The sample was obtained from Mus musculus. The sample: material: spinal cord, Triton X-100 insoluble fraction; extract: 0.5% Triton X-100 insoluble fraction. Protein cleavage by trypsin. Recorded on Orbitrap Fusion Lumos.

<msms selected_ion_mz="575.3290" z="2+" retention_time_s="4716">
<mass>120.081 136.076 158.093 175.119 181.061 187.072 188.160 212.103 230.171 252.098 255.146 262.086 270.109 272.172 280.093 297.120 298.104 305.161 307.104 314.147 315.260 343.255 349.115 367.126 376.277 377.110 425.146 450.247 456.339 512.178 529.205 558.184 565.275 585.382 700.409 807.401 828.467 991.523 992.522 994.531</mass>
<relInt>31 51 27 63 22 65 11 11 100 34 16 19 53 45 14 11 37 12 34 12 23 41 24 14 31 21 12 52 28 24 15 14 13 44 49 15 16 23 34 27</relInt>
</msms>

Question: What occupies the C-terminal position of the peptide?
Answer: Arginine, i.e. R.

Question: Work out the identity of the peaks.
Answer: 175.119: y1+, 565.275: y4+, 807.401: y6+, 343.255: b1+, 456.339: b2+, 585.382: b3+, 828.467: b5+, 158.093: y1-NH3+, 305.161: y2-NH3+, 315.260: a1+, 120.081: F immonium, 230.171: cleaved tag

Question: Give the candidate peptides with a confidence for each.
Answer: (+229.16)-ILEENFR
Conf.: probable

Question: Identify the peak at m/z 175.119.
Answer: What appears at m/z 175.119 is y1+, namely the last residue (R), charge 1+.

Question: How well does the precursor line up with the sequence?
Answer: That is an error of +3.6 ppm, since the calculated m/z is 575.3269.

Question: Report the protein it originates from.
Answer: Methyl-CpG-binding domain protein 5 (Mbd5, B1AYB6), residues 1263 to 1269.

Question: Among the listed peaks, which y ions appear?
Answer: y1, y4 and y6.